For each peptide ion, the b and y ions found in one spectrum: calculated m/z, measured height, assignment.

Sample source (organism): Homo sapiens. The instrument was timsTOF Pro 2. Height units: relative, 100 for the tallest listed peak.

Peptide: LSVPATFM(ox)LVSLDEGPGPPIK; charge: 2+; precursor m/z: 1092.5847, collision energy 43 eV
454.302 66 y4
608.377 100 y6
665.398 30 y7
863.433 24 b8
909.468 72 y9
1022.552 49 y10
1075.586 87 b10
1109.584 45 y11
1208.652 15 y12

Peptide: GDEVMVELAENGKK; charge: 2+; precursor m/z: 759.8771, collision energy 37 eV
302.098 42 b3
332.229 27 y3
401.167 98 b4
446.272 34 y4
532.207 29 b5
575.315 43 y5
631.276 40 b6
646.352 31 y6
759.436 100 y7
760.318 47 b7
873.402 13 b8
888.479 68 y8
944.439 21 b9
987.547 68 y9
1073.482 25 b10
1118.587 31 y10
1217.656 32 y11

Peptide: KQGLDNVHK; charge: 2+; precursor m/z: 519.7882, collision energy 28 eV
257.161 58 b2
284.172 60 y2
427.266 38 b4
497.283 34 y4
542.293 27 b5
612.310 37 y5
656.336 31 b6
725.394 32 y6
755.405 67 b7
782.416 69 y7
892.464 55 b8
910.474 100 y8

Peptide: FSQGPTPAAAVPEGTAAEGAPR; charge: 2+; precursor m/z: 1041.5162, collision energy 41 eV
272.172 57 y2
343.209 87 y3
420.188 56 b4
529.273 54 y5
618.288 42 b6
772.395 52 y8
786.378 76 b8
829.416 51 y9
857.415 12 b9
928.452 45 b10
1027.521 100 b11
1055.512 23 y11
1154.580 51 y12
1225.617 39 y13
1253.616 37 b13
1553.759 61 b17

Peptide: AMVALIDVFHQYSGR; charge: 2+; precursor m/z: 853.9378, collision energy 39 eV
302.153 41 b3
373.190 100 b4
482.236 64 y4
486.274 90 b5
599.359 85 b6
610.294 32 y5
714.385 51 b7
747.353 48 y6
813.454 24 b8
894.422 15 y7
960.522 11 b9
993.490 29 y8
1108.517 77 y9
1221.601 74 y10
1334.685 59 y11
1405.722 38 y12

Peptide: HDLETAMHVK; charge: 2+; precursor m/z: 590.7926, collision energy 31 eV
246.181 39 y2
253.093 71 b2
366.177 60 b3
383.240 18 y3
495.220 18 b4
514.281 40 y4
585.318 63 y5
596.267 42 b5
667.305 100 b6
686.365 29 y6
798.345 69 b7
815.408 8 y7
928.492 25 y8
935.404 45 b8
1034.472 32 b9
1043.519 60 y9

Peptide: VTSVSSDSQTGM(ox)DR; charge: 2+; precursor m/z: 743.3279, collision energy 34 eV
474.256 100 b5
494.203 54 y4
595.250 33 y5
676.315 46 b7
723.309 82 y6
810.341 72 y7
925.368 55 y8
1012.400 49 y9
1099.432 96 y10
1198.500 70 y11
1285.532 75 y12

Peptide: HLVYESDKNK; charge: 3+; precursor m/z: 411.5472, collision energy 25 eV
251.150 24 b2
261.156 23 y2
350.219 100 b3
360.680 52 y6++
389.251 21 y3
442.211 23 y7++
486.743 82 b8++
504.278 36 y4
513.282 46 b4
543.764 28 b9++
548.288 41 y9++
591.310 89 y5
642.325 43 b5
720.352 49 y6
729.357 19 b6
844.384 25 b7
883.416 39 y7
972.479 21 b8
982.484 12 y8

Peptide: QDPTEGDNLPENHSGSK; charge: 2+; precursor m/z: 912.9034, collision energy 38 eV
378.198 63 y4
743.284 100 b7
855.396 14 y8
968.480 15 y9
970.411 32 b9
1196.507 53 b11
1197.549 28 y11
1383.614 29 y13

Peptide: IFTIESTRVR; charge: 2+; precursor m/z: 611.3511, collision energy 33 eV
261.160 100 b2
274.187 45 y2
362.207 64 b3
475.292 98 b4
618.368 25 y5
747.411 46 y6
860.495 93 y7
961.543 54 y8
1047.583 45 b9
1108.611 65 y9